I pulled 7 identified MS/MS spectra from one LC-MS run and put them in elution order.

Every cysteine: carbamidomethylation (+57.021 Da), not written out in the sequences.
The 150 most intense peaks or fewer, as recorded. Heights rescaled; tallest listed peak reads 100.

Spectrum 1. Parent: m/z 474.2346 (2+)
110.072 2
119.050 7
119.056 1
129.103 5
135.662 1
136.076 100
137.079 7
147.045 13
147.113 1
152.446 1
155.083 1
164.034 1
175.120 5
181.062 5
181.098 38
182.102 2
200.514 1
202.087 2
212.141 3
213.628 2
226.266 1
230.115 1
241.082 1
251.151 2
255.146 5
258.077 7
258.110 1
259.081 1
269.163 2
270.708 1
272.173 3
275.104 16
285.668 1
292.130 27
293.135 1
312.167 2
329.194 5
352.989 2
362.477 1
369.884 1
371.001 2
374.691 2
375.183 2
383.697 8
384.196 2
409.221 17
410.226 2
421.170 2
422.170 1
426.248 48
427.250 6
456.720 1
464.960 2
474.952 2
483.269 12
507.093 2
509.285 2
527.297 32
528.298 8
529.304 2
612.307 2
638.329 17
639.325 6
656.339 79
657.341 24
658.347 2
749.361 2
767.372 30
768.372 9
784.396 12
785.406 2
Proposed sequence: YQETPGPR
Conf.: 99%
Molecular formula: C41H62N12O14
Calculated monoisotopic mass: 946.4508 Da
Explained intensity: 78%
Neutral mass: 946.455 Da
Residues the ladder does not order: none
Interpreted peaks: 175.120 y1 +R, 272.173 y2 +P, 329.194 y3 +G, 426.248 y4 +P, 213.628 y4^2+, 527.297 y5 +T, 656.339 y6 +E, 784.396 y7 +Q, 292.130 b2 +YQ, 421.170 b3 +E, 255.146 y2-17, 312.167 y3-17, 409.221 y4-17, 509.285 y5-18, 638.329 y6-18, 767.372 y7-17, 383.697 y7-18^2+, 275.104 b2-17, 155.083 PG internal, 230.115 QE-28 internal, 258.110 QE internal, 136.076 imm. Y, 137.079 imm. Y isotope, 293.135 b2 isotope, 384.196 y7-18^2+ isotope, 410.226 y4-17 isotope, 427.250 y4 isotope, 528.298 y5 isotope, 529.304 y5 2nd isotope, 657.341 y6 isotope, 658.347 y6 2nd isotope, 768.372 y7-17 isotope, 785.406 y7 isotope

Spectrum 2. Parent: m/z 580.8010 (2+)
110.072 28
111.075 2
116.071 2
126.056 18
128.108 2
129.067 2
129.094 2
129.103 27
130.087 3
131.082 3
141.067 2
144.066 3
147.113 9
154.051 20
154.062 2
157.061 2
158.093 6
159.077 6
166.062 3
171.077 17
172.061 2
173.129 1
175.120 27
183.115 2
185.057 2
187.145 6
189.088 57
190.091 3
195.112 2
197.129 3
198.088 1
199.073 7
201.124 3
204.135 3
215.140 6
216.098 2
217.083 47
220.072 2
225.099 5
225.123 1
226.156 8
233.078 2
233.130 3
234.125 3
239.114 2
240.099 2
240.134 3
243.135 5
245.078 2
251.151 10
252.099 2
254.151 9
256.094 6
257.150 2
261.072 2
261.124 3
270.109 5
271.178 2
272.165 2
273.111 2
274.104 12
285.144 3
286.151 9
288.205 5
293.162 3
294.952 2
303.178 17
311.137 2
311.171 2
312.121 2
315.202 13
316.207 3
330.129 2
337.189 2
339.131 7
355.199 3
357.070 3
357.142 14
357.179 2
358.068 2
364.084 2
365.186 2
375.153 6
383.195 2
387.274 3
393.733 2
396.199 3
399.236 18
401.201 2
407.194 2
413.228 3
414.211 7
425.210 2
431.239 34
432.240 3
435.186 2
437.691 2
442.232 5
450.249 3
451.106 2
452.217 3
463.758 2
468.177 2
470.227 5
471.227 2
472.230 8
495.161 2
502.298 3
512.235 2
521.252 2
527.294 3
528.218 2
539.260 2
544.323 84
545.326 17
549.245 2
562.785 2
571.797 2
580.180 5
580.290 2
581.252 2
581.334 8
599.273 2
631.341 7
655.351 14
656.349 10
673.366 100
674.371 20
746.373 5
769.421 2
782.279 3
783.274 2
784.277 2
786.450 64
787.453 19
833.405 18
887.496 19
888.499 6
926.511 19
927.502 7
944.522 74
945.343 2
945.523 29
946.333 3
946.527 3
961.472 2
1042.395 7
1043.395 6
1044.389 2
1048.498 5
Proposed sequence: SEGTLELQQR
Conf.: 99%
Molecular formula: C47H81N15O19
Calculated monoisotopic mass: 1159.5833 Da
Explained intensity: 64%
Organism: Homo sapiens
Neutral mass: 1159.587 Da
Residues the ladder does not order: S1-E2
Interpreted peaks: 175.120 y1 +R, 303.178 y2 +Q, 431.239 y3 +Q, 544.323 y4 +L, 673.366 y5 +E, 337.189 y5^2+, 786.450 y6 +L, 393.733 y6^2+, 887.496 y7 +T, 944.522 y8 +G, 217.083 b2 +SE, 274.104 b3 +G, 375.153 b4 +T, 158.093 y1-17, 286.151 y2-17, 413.228 y3-18, 414.211 y3-17, 527.294 y4-17, 655.351 y5-18, 769.421 y6-17, 926.511 y8-18, 927.502 y8-17, 463.758 y8-18^2+, 199.073 b2-18, 256.094 b3-18, 357.142 b4-18, 470.227 b5-18, 599.273 b6-18, 189.088 a2, 571.797 parent-18^2+, 131.082 GT-28 internal, 141.067 GT-18 internal, 159.077 GT internal, 187.145 TL-28 internal, 197.129 TL-18 internal, 215.140 TL internal, 225.123 LE-18 internal, 243.135 LE internal, 190.091 a2 isotope, 432.240 y3 isotope, 471.227 b5-18 isotope, 545.326 y4 isotope, 656.349 y5-18 isotope, 674.371 y5 isotope, 787.453 y6 isotope, 888.499 y7 isotope, 945.523 y8 isotope, 946.527 y8 2nd isotope

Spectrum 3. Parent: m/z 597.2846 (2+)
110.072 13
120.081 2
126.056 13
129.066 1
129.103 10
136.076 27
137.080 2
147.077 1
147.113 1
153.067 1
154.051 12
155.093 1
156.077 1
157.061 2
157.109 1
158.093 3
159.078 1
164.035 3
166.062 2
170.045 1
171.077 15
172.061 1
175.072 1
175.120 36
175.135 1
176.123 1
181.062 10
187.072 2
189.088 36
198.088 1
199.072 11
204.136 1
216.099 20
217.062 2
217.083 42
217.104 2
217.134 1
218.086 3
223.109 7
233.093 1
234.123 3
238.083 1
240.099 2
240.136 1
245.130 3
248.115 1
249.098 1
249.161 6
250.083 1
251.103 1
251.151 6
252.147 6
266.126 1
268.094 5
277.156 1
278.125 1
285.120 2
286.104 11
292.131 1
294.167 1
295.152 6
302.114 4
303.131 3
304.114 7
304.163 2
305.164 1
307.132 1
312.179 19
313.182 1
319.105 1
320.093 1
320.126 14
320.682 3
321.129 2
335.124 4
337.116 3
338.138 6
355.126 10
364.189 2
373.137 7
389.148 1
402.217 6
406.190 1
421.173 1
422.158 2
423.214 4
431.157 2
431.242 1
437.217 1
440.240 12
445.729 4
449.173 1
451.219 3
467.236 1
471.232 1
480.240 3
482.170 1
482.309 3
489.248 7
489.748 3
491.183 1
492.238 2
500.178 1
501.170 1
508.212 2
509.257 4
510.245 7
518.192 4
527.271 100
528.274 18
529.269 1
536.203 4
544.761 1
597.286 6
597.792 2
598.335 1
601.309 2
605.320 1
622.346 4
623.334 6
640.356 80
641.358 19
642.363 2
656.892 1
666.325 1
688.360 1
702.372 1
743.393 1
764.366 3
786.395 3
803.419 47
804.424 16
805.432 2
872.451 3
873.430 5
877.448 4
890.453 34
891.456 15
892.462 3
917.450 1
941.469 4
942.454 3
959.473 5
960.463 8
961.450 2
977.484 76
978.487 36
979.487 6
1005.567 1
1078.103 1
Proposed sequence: SQ(+0.98)SSYLSQHR
Conf.: 99%
Molecular formula: C49H76N16O19
Calculated monoisotopic mass: 1192.5473 Da
Explained intensity: 80%
Organism: Homo sapiens
Neutral mass: 1192.555 Da
Residues the ladder does not order: S1-Q2
Interpreted peaks: 175.120 y1 +R, 312.179 y2 +H, 440.240 y3 +Q, 527.271 y4 +S, 640.356 y5 +L, 320.682 y5^2+, 803.419 y6 +Y, 402.217 y6^2+, 890.453 y7 +S, 445.729 y7^2+, 977.484 y8 +S, 489.248 y8^2+, 217.083 b2 +SQ(+0.98), 304.114 b3 +S, 157.109 y1-18, 158.093 y1-17, 294.167 y2-18, 295.152 y2-17, 423.214 y3-17, 509.257 y4-18, 510.245 y4-17, 622.346 y5-18, 623.334 y5-17, 786.395 y6-17, 873.430 y7-17, 437.217 y7-17^2+, 959.473 y8-18, 960.463 y8-17, 480.240 y8-18^2+, 544.761 y9-18^2+, 199.072 b2-18, 286.104 b3-18, 373.137 b4-18, 536.203 b5-18, 189.088 a2, 597.286 parent^2+, 147.077 SS-28 internal, 157.061 SS-18 internal, 175.072 SS internal, 198.088 SQ-18 internal, 216.099 SQ internal, 223.109 SY-28 internal, 233.093 SY-18 internal, 249.161 YL-28 internal, 251.103 SY internal, 266.126 QH internal, 277.156 YL internal, 320.126 SSY-18 internal, 338.138 SSY internal, 364.189 SYL internal, 451.219 SSYL internal, 110.072 imm. H, 136.076 imm. Y, 137.080 imm. Y isotope, 176.123 y1 isotope, 217.104 SQ internal isotope, 218.086 b2 isotope, 313.182 y2 isotope, 321.129 SSY-18 internal isotope, 489.748 y8^2+ isotope, 528.274 y4 isotope, 597.792 parent^2+ isotope, 641.358 y5 isotope, 642.363 y5 2nd isotope, 804.424 y6 isotope, 805.432 y6 2nd isotope, 891.456 y7 isotope, 892.462 y7 2nd isotope, 978.487 y8 isotope, 979.487 y8 2nd isotope

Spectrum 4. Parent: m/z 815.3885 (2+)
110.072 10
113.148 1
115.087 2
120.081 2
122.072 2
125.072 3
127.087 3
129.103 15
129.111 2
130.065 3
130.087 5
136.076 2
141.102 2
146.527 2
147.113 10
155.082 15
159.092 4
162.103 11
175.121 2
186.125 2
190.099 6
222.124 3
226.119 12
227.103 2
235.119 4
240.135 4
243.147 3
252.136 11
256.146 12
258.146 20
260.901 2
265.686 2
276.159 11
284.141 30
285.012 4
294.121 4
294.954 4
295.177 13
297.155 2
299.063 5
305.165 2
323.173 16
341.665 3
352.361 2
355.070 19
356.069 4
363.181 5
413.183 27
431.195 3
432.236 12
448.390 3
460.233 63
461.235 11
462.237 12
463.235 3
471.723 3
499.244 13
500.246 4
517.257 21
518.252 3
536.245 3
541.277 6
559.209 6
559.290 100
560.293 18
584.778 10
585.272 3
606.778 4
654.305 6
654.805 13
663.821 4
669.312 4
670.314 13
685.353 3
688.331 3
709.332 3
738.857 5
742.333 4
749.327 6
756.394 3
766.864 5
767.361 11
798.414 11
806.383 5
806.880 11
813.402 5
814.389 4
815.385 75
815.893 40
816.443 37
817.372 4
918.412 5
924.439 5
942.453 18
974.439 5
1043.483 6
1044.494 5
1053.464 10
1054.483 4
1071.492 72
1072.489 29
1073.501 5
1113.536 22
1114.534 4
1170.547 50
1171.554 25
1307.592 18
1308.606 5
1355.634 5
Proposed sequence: PGPAHGPAQEEPWEK
Conf.: 99%
Molecular formula: C73H104N20O23
Calculated monoisotopic mass: 1628.7583 Da
Explained intensity: 79%
Organism: Homo sapiens
Neutral mass: 1628.762 Da
Residues the ladder does not order: P7-A8
Interpreted peaks: 147.113 y1 +K, 276.159 y2 +E, 462.237 y3 +W, 559.290 y4 +P, 688.331 y5 +E, 817.372 y6 +E, 1113.536 y9 +PAQ, 1170.547 y10 +G, 1307.592 y11 +H, 654.305 y11^2+, 766.864 y14^2+ +GPA, 155.082 b2 +PG, 252.136 b3 +P, 323.173 b4 +A, 460.233 b5 +H, 517.257 b6 +G, 685.353 b8 +PA, 813.402 b9 +Q, 942.453 b10 +E, 471.723 b10^2+, 1071.492 b11 +E, 536.245 b11^2+, 584.778 b12^2+ +P, 742.333 b14^2+ +WE, 129.103 y1-18, 130.087 y1-17, 258.146 y2-18, 541.277 y4-18, 670.314 y5-18, 305.165 b4-18, 499.244 b6-18, 924.439 b10-18, 1053.464 b11-18, 1054.483 b11-17, 669.312 b13-17^2+, 127.087 a2, 295.177 a4, 432.236 a5, 806.383 parent-18^2+, 806.880 parent-17^2+, 815.385 parent^2+, 226.119 GPA internal, 227.103 EP internal, 256.146 PW-28 internal, 284.141 PW internal, 297.155 PAQ internal, 363.181 GPAH internal, 413.183 EPW internal, 110.072 imm. H, 159.092 imm. W, 461.235 b5 isotope, 500.246 b6-18 isotope, 560.293 y4 isotope, 815.893 parent^2+ isotope, 1072.489 b11 isotope, 1073.501 b11 2nd isotope, 1114.534 y9 isotope, 1171.554 y10 isotope, 1308.606 y11 isotope

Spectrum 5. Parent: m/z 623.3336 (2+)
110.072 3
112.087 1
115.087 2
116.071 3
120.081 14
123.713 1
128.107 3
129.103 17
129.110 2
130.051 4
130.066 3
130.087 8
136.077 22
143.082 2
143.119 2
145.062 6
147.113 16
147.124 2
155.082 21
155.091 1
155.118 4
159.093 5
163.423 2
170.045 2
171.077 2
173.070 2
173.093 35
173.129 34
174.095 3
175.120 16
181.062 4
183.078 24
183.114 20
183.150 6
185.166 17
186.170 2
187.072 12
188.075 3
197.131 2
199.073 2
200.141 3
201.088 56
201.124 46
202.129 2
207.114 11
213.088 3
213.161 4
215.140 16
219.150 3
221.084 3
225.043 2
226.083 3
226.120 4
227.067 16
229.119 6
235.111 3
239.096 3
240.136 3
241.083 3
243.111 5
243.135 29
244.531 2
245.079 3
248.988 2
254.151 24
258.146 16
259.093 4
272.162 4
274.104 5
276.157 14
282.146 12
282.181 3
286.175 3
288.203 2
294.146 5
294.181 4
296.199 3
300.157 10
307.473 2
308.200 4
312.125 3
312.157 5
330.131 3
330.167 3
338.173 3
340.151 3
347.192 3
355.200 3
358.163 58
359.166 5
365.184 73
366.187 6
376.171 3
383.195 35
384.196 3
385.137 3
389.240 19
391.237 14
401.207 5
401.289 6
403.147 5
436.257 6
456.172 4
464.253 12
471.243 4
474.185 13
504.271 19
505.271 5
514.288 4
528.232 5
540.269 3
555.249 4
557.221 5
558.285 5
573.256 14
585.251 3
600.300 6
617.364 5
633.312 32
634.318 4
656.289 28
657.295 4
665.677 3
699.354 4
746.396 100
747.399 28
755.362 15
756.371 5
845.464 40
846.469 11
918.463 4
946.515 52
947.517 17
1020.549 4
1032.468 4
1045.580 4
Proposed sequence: EAVTVLEDLEK
Conf.: 99%
Molecular formula: C54H92N12O21
Calculated monoisotopic mass: 1244.6500 Da
Explained intensity: 61%
Organism: Homo sapiens
Neutral mass: 1244.653 Da
Residues the ladder does not order: E1-A2
Interpreted peaks: 147.113 y1 +K, 276.157 y2 +E, 389.240 y3 +L, 504.271 y4 +D, 633.312 y5 +E, 746.396 y6 +L, 845.464 y7 +V, 946.515 y8 +T, 1045.580 y9 +V, 201.088 b2 +EA, 300.157 b3 +V, 401.207 b4 +T, 129.103 y1-18, 130.087 y1-17, 258.146 y2-18, 514.288 y9-18^2+, 183.078 b2-18, 282.146 b3-18, 383.195 b4-18, 173.093 a2, 272.162 a3, 173.129 VT-28 internal, 183.114 VT-18 internal, 185.166 VL-28 internal, 201.124 VT internal, 213.161 VL internal, 215.140 LE-28 internal, 227.067 ED-18 internal, 229.119 DL internal, 243.135 LE internal, 245.079 ED internal, 340.151 LED-18 internal, 358.163 LED internal, 471.243 LEDL internal, 174.095 a2 isotope, 186.170 VL-28 internal isotope, 202.129 VT internal isotope, 359.166 LED internal isotope, 384.196 b4-18 isotope, 505.271 y4 isotope, 634.318 y5 isotope, 747.399 y6 isotope, 846.469 y7 isotope, 947.517 y8 isotope

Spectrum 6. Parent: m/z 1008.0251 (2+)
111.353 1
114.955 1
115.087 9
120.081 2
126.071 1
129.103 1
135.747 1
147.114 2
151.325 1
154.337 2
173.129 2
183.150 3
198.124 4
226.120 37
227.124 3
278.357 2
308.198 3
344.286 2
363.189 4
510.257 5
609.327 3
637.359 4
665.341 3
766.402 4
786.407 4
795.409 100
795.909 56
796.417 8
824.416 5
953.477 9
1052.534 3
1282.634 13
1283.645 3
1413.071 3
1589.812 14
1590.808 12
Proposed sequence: SLPQPPITEVESQVFSEK
Conf.: 90%
Molecular formula: C90H143N21O31
Calculated monoisotopic mass: 2014.0259 Da
Explained intensity: 87%
Organism: Homo sapiens
Neutral mass: 2014.036 Da
Residues the ladder does not order: S1-Q4, P5-I7, T8-E9, V10-E11, S12-Q13, S16-E17
Interpreted peaks: 147.114 y1 +K, 363.189 y3 +SE, 510.257 y4 +F, 609.327 y5 +V, 824.416 y7 +SQ, 1052.534 y9 +VE, 1282.634 y11 +TE, 1589.812 y14 +PPI, 795.409 y14^2+, 129.103 y1-18, 786.407 y14-18^2+, 173.129 a2, 198.124 PQ-28 internal, 226.120 PQ internal, 308.198 PPI internal, 637.359 PPITEV internal, 120.081 imm. F, 227.124 PQ internal isotope, 795.909 y14^2+ isotope, 796.417 y14^2+ 2nd isotope, 1283.645 y11 isotope, 1590.808 y14 isotope

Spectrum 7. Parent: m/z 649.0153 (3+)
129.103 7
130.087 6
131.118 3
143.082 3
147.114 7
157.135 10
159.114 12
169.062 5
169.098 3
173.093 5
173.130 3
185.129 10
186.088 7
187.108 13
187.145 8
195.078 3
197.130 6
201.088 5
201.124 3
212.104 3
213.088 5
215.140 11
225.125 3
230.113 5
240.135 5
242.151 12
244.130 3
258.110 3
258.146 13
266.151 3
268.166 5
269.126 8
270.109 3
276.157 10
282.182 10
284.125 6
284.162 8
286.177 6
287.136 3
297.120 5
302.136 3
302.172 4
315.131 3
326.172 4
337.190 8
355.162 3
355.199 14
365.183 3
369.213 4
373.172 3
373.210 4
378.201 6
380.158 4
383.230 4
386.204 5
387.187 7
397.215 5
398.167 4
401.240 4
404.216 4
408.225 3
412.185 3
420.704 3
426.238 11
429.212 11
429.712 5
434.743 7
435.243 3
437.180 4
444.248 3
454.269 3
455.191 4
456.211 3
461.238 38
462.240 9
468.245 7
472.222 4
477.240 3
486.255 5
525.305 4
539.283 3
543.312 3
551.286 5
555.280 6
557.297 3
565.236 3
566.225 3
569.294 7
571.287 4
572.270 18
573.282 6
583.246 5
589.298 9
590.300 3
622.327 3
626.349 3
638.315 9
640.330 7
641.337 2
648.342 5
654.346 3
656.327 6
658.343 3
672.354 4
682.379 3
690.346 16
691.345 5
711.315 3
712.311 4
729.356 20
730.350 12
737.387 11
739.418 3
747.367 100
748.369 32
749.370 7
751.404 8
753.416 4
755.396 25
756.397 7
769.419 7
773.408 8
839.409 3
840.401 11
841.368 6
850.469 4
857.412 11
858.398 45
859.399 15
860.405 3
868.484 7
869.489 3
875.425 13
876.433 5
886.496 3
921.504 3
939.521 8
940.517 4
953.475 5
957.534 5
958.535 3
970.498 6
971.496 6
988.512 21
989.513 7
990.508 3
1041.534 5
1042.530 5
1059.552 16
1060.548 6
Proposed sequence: VSLTAAETLALQGTQGQEK
Conf.: 99%
Molecular formula: C82H141N23O31
Calculated monoisotopic mass: 1944.0164 Da
Explained intensity: 73%
Organism: Homo sapiens
Neutral mass: 1944.024 Da
Residues the ladder does not order: V1-S2, L3-T4
Interpreted peaks: 147.114 y1 +K, 276.157 y2 +E, 404.216 y3 +Q, 461.238 y4 +G, 589.298 y5 +Q, 690.346 y6 +T, 747.367 y7 +G, 875.425 y8 +Q, 988.512 y9 +L, 1059.552 y10 +A, 737.387 y14^2+, 187.108 b2 +VS, 401.240 b4 +LT, 543.312 b6 +AA, 672.354 b7 +E, 773.408 b8 +T, 886.496 b9 +L, 957.534 b10 +A, 129.103 y1-18, 130.087 y1-17, 258.146 y2-18, 386.204 y3-18, 387.187 y3-17, 571.287 y5-18, 572.270 y5-17, 729.356 y7-18, 365.183 y7-18^2+, 857.412 y8-18, 858.398 y8-17, 429.212 y8-18^2+, 970.498 y9-18, 1041.534 y10-18, 169.098 b2-18, 282.182 b3-18, 383.230 b4-18, 454.269 b5-18, 525.305 b6-18, 654.346 b7-18, 755.396 b8-18, 868.484 b9-18, 939.521 b10-18, 159.114 a2, 143.082 AA internal, 157.135 LA-28 internal, 173.093 TA internal, 173.130 SL-28 internal, 185.129 LA internal, 186.088 QG internal, 187.145 LT-28 internal, 197.130 LT-18 internal, 201.088 AE internal, 201.124 SL internal, 212.104 TQ-18 internal, 215.140 LT internal, 230.113 TQ internal, 242.151 LQ internal, 244.130 TAA internal, 258.110 QE internal, 268.166 LTA-18 internal, 269.126 QGT-18 internal, 284.125 AET-18 internal, 284.162 SLT-18 internal, 286.177 LTA internal, 287.136 QGT internal, 297.120 GQE-18 internal, 302.136 AET internal, 302.172 SLT internal, 315.131 GQE internal, 373.172 TAAE internal, 373.210 SLTA internal, 429.712 y8-18^2+ isotope, 462.240 y4 isotope, 590.300 y5 isotope, 691.345 y6 isotope, 748.369 y7 isotope, 749.370 y7 2nd isotope, 756.397 b8-18 isotope, 859.399 y8-17 isotope, 860.405 y8-17 2nd isotope, 869.489 b9-18 isotope, 876.433 y8 isotope, 940.517 b10-18 isotope, 958.535 b10 isotope, 971.496 y9-18 isotope, 989.513 y9 isotope, 990.508 y9 2nd isotope, 1042.530 y10-18 isotope, 1060.548 y10 isotope

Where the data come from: The sample analysed here came from Homo sapiens. Tandem mass spectra were obtained by HCD.